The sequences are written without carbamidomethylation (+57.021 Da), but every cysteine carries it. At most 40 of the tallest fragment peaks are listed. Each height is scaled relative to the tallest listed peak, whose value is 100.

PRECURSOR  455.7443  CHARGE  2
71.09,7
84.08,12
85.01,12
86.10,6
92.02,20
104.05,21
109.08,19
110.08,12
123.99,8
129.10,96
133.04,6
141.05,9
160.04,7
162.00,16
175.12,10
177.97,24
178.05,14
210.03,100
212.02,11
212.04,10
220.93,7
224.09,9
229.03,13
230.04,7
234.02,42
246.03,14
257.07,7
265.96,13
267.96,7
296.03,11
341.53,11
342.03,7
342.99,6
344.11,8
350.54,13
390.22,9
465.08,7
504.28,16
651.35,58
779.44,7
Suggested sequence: MKFTVER (confidence 0.98)
Modifications: none
Formula: C40H67N11O11S
Error: -0.2 ppm
Protein match: Beta sliding clamp (dnaN, P0A990)
Protein's organism: Escherichia coli
Residues the ladder does not order: T4-E6
Marked peaks:
175.12 → y1+ +R
504.28 → y4+ +TVE
651.35 → y5+ +F
779.44 → y6+ +K
390.22 → y6++
84.08 → Imm-K-NH3
104.05 → Imm-M

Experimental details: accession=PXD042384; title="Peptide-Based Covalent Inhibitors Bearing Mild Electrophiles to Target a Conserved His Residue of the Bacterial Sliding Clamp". The biological material was derived from Escherichia coli. Peptide-based targeted covalent inhibitors carrying mild electrophiles were designed to bind His175 of the Escherichia coli sliding clamp. Pull-down proteomics was used to test whether the chloroacetamide-based inhibitor engages the sliding clamp selectively in bacterial lysate. The protease here was trypsin. Acquisition instrument: Q Exactive.